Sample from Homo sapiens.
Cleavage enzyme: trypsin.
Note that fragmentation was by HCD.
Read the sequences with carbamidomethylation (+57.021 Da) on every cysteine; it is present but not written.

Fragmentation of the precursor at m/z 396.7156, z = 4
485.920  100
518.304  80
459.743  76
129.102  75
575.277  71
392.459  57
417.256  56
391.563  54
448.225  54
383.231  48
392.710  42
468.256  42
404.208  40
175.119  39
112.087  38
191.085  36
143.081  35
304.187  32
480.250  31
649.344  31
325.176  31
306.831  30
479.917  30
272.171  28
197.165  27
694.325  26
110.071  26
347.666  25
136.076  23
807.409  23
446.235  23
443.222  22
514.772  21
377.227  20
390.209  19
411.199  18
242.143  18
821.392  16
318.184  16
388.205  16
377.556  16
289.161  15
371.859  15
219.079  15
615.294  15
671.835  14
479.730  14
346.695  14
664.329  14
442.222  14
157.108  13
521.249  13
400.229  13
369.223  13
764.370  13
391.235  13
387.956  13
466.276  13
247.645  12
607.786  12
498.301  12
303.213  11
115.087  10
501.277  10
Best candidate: KIIRDHGDMTNRK
P(correct): 0.99
Could also be: nothing close
Modifications: none
Molecular formula: C65H114N24O20S
Monoisotopic mass: 1582.8362 Da
Share of listed intensity explained: 50%
Taxon: Homo sapiens
Neutral mass: 1582.833 Da
Peak assignments:
imm. H	110.071
imm. R-NH3	112.087
y1-H2O	129.102
y2	303.213
y5++	325.176
parent-NH3++++	392.459
parent-NH3++++ isotope	392.710
y3-NH3	400.229
y7++	411.199
y3	417.256
y11+++	448.225
b8-NH3++	459.743
b8++	468.256
y8++	479.730
b12+++	479.917
b12+++ isotope	480.250
y12+++	485.920
internal IIRD	498.301
y4-NH3	501.277
y4	518.304
y10++	615.294
y5	649.344
y11++	671.835
y6	764.370
y7	821.392